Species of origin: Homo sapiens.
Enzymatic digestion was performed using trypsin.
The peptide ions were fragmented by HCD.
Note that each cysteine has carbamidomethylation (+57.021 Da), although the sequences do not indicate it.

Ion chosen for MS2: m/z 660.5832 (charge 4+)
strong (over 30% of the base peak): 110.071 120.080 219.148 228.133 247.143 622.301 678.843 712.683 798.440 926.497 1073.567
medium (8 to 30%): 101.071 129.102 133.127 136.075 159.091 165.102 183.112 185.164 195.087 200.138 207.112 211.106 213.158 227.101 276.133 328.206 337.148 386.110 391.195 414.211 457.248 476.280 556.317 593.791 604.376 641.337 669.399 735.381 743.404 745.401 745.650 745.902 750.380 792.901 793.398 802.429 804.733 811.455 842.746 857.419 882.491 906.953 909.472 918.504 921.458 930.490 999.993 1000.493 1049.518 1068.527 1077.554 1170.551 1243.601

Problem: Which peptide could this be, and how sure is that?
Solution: LNYIHWVEDLIGHQDSDKSTLR, probability 99%

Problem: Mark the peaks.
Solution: {"y(4)": 476.28, "y(5)": 604.38, "y(8)": 921.46, "y(9)": 1049.52, "y(10)^2": 593.79, "y(11)": 1243.60, "y(11)^2": 622.30, "y(12)^2": 678.84, "y(13)^2": 735.38, "y(14)^2": 792.90, "y(15)^2": 857.42, "y(16)^2": 906.95, "y(17)^2": 999.99, "y(18)^2": 1068.53, "y(18)^3": 712.68, "y(19)^3": 750.38, "y(20)^3": 804.73, "y(21)^3": 842.75, "b(2)": 228.13, "b(3)": 391.20, "b(5)": 641.34, "b(6)^2": 414.21, "b(9)": 1170.55, "b(2)-NH3": 211.11, "a(2)": 200.14, "internal GH": 195.09, "imm(Q)": 101.07, "imm(H)": 110.07, "imm(Y)": 136.08, "imm(W)": 159.09, "y(14)^2 13C": 793.40, "y(17)^2 13C": 1000.49}

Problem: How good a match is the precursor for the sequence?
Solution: The error is -3.9 ppm, given a calculated m/z of 660.5858.